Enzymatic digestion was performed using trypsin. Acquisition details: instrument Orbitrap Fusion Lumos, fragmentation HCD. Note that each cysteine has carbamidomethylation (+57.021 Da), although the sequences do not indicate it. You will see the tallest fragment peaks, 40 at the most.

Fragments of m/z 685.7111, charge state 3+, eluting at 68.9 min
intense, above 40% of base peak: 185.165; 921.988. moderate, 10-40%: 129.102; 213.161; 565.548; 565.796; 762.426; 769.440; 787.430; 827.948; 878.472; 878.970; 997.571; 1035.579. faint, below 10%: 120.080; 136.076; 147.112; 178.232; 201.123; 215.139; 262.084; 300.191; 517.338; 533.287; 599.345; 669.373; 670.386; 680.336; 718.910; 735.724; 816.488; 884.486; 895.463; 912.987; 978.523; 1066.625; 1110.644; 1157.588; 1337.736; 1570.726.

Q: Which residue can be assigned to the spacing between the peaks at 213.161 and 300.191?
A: Measured gap 87.030 versus residue mass 87.032: a match to serine (S).

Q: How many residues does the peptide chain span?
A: 19 amino acid residues.

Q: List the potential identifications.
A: VISTMSVGVDHLALDEIKK
Estimated confidence: 99%
Close rivals: none

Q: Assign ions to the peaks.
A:
| m/z | ion |
|---|---|
| 921.99 | y17++ |
| 185.17 | a2 |
| 213.16 | b2 |
| 762.43 | y14++ |
| 878.97 | y16++ M+1 |
| 827.95 | y15++ |
| 129.10 | y1-H2O |
| 878.47 | y16++ |
| 669.37 | y12++ |
| 912.99 | y17-H2O++ |
| 1337.74 | y12 |
| 978.52 | y18++ |
| 1066.63 | y9 |
| 816.49 | y7 |
| 147.11 | y1 |
| 300.19 | b3 |
| 718.91 | y13++ |
| 517.34 | y4 |
| 201.12 | int(IS) |

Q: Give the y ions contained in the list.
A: y1, y4, y7, y9, y12, y13, y14, y15, y16, y17 and y18.

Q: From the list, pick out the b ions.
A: b2 and b3.

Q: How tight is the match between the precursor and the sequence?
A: By calculation the m/z is 685.7100, which means an error of +1.6 ppm.